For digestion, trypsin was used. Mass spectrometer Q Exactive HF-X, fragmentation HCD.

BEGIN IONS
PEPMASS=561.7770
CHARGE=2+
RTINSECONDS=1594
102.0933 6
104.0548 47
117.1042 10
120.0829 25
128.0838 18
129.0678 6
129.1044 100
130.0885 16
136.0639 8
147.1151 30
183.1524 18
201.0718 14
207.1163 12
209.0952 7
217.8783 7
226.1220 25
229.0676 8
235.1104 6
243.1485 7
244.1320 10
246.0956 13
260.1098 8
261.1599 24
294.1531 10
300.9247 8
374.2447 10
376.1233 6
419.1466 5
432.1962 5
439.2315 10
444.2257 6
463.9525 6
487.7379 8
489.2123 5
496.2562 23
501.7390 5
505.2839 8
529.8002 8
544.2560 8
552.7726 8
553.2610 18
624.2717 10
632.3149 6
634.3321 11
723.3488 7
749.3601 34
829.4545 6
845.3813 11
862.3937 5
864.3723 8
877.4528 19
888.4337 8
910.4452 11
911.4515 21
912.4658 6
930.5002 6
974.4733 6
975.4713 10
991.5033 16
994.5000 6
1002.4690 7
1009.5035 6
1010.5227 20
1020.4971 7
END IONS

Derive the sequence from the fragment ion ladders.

The neutral mass of the precursor (m/z 561.7770, 2+) is 1121.539 Da.

y series | from C-terminus | start H2O + H+ (19.018):
y1 147.1151: +128.0973 = K
y2 261.1599: +114.0448 = N
y3 374.2447: +113.0848 = L/I
y4 505.2839: +131.0392 = M
y5 634.3321: +129.0482 = E
y6 749.3601: +115.0280 = D
y7 877.4528: +128.0927 = K
y8 991.5033: +114.0505 = N
MH+ exceeds the last y ion by 131.04, corresponding to M

b ions read from the N-terminal end; the starting point is a proton (1.007):
b2 246.0956: +245.0883 = a gap (could be M + N, in either order)
b? 862.3937: +616.2981 = a gap that this step does not resolve
End of the b ladder to MH+ - H2O: 242.14 = a gap (could be E + L/I, or K + N, in either order)

The peptide comes out as MNKDEMLNK, calculated mass 1121.521 Da. Telling L from I takes more than these masses.

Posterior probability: 0.99
Annotated peaks: 147.1151: y1, 261.1599: y2, 374.2447: y3, 505.2839: y4, 634.3321: y5, 749.3601: y6, 877.4528: y7, 439.2315: y7++, 991.5033: y8, 496.2562: y8++, 246.0956: b2, 862.3937: b7, 129.1044: y1-H2O, 130.0885: y1-NH3, 243.1485: y2-H2O, 244.1320: y2-NH3, 974.4733: y8-NH3, 487.7379: y8-NH3++, 229.0676: b2-NH3, 552.7726: prec-H2O++, 553.2610: prec-NH3++, 376.1233: int DEM, 104.0548: M immonium